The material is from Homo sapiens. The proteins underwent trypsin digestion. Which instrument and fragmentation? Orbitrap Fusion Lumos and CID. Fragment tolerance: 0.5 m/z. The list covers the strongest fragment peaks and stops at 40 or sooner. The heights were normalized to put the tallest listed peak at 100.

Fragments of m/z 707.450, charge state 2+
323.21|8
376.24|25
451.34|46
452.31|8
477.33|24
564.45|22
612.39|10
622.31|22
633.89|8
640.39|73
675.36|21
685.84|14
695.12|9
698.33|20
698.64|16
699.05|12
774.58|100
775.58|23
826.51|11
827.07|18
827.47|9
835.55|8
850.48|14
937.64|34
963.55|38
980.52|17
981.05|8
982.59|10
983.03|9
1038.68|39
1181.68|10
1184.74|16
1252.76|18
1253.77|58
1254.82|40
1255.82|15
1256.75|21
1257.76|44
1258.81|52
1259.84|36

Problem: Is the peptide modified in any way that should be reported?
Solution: Yes. Modification list: a TMTpro tag on the N-terminus and a TMTpro tag on K7.

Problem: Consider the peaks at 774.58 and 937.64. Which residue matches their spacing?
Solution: The step is 163.06; tyrosine (Y) has residue mass 163.06 and matches it.

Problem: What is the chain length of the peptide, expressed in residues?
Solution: A total of 7 residues.

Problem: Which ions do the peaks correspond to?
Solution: 376.24 [b1], 451.34 [y1], 452.31 [y1 isotope], 477.33 [b2], 564.45 [y2], 612.39 [a3], 622.31 [b3-18], 640.39 [b3], 698.33 [precursor-18(2+)], 774.58 [y4], 775.58 [y4 isotope], 850.48 [b5], 937.64 [y5], 963.55 [b6], 1038.68 [y6]

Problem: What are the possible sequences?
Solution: [+304.2071]-ATYPLLK[+304.2071] - confident

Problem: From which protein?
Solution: Alpha-1,3-mannosyl-glycoprotein 2-beta-N-acetylglucosaminyltransferase (MGAT1, P26572), residues 224 to 230.

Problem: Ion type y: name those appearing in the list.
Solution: y1, y2, y4, y5 and y6.

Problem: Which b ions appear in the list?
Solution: b1, b2, b3, b5 and b6.

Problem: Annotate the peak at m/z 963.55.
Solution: What appears at m/z 963.55 is b6, namely the first 6 residues (ATYPLL), charge 1+.